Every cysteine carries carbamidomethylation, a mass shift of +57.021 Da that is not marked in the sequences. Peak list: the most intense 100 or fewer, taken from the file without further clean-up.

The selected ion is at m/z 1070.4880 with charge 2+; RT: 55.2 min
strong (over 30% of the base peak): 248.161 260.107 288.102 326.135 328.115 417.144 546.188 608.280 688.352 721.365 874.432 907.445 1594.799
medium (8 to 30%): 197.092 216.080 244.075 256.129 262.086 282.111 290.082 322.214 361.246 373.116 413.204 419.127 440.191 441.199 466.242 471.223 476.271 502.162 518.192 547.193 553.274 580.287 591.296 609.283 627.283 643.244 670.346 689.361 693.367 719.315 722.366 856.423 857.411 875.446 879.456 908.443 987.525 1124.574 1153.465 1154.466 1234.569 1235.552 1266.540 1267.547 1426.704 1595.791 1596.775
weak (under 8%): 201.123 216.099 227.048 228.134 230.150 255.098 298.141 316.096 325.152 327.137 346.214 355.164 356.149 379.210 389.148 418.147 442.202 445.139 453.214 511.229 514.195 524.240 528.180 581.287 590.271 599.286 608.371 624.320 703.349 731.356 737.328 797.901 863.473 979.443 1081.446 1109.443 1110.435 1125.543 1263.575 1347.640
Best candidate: (+26.02)-TCEEPASSGAHIWPDDITK
Estimated confidence: highly likely, 90%
Modifications: an acetaldehyde adduct on the N-terminus
Calculated mass: 2138.9579 Da
Precursor error: +1.7 ppm
Share of listed intensity explained: 55%
Bond coverage: 14 of 18
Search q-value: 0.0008
Observed mass: 2138.961 Da
Order taken from the database: T1-C2, S8-A10, T18-K19
Ions assigned:
* 248.161 = y2+
* 361.246 = y3+
* 476.271 = y4+
* 591.296 = y5+
* 688.352 = y6+
* 874.432 = y7+
* 987.525 = y8+
* 1124.574 = y9+
* 670.346 = y12++
* 1426.704 = y13+
* 1594.799 = y15+
* 797.901 = y15++
* 288.102 = b2+
* 417.144 = b3+
* 546.188 = b4+
* 643.244 = b5+
* 1153.465 = b11+
* 1266.540 = b12+
* 230.150 = y2-H2O+
* 856.423 = y7-H2O+
* 857.411 = y7-NH3+
* 528.180 = b4-H2O+
* 260.107 = a2+
* 389.148 = a3+
* 518.192 = a4+
* 216.099 = int(SGA)
* 256.129 = int(PAS)
* 262.086 = int(CE-CO)
* 290.082 = int(CE)
* 298.141 = int(EPA)
* 328.115 = int(PDD)
* 356.149 = int(EEP)
* 379.210 = int(GAHI)
* 419.127 = int(CEE)
* 441.199 = int(PDDI)
* 471.223 = int(PASSGA)
* 514.195 = int(WPDD)
* 418.147 = b3+ 13C
* 442.202 = int(PDDI) 13C
* 547.193 = b4+ 13C
* 689.361 = y6+ 13C
* 1154.466 = b11+ 13C
* 1267.547 = b12+ 13C
* 1595.791 = y15+ 13C

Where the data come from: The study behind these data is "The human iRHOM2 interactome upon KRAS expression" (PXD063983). Sample organism: Homo sapiens. Conditions of this sample: material: cells (anti-HA immunoprecipitate); genotype: HA-iRhom2 wild type; treatment: GFP control; medium: DMEM high glucose with 10% FBS; extract: anti-HA pull-down, on-bead tryptic digest. Digestion: trypsin. Instrument: Q Exactive (fragmentation by HCD).